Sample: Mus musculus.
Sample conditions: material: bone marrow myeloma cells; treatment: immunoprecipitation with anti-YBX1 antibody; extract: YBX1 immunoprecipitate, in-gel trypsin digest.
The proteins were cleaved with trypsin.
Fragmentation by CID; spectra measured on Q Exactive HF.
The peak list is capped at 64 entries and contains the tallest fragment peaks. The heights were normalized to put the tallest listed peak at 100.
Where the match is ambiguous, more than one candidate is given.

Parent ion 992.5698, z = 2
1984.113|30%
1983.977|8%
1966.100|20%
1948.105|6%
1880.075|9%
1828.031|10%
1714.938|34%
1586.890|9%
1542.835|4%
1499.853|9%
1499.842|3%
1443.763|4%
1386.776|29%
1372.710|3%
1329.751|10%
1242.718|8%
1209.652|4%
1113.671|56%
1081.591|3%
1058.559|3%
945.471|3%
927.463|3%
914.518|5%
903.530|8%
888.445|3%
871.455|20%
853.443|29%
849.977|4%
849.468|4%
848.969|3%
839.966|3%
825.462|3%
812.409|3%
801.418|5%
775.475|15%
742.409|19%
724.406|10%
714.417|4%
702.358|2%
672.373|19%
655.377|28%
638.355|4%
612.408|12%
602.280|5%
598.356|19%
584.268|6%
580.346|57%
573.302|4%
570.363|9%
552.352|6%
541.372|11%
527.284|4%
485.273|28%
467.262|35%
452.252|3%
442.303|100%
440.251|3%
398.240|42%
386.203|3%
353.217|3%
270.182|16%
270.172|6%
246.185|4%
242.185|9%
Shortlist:
* [Carbamidomethyl]-VLQSLGSEPIQYAVPVVK (prob. 90%)
PTMs: carbamidomethylation on the N-terminus | Elemental formula: C91H150N22O27 | Precursor mass error: +10.6 ppm | Matched intensity: 86% | Cleavages seen: 14 of 17 | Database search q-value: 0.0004 | Protein: Unconventional myosin-Ic (Myo1c, Q9WTI7) | Taxon: Mus musculus | Precursor neutral mass: 1983.125 Da | Order not fixed by the main ion series: P9-I10, P15-V16, V17-K18
Fragment assignments:
442.303: y4+
580.346: b5-H2O+
1113.671: y10+
398.240: b3+
467.262: b4-H2O+
1714.938: y16+
1984.113: precursor+
853.443: b8-H2O+
1386.776: y13+
485.273: b4+
655.377: b6+
871.455: b8+
742.409: b7+
672.373: int(PIQYAV)
598.356: b5+
270.182: b2+
775.475: y7+
612.408: y6+
541.372: y5+
1828.031: y17+
724.406: b7-H2O+
1329.751: y12+
1586.890: y15+
242.185: a2+
570.363: a5+
1242.718: y11+
903.530: y8+
914.518: y17++
849.977: y16-NH3++ M+1
714.417: a7+
573.302: int(PIQYA)
1209.652: b11+
1443.763: b13+
638.355: b6-NH3+
246.185: y2+
1542.835: b14+
849.468: y16-NH3++
1499.842: y14+
1372.710: b12+
386.203: int(QSLG)
1081.591: b10+
848.969: y16-H2O++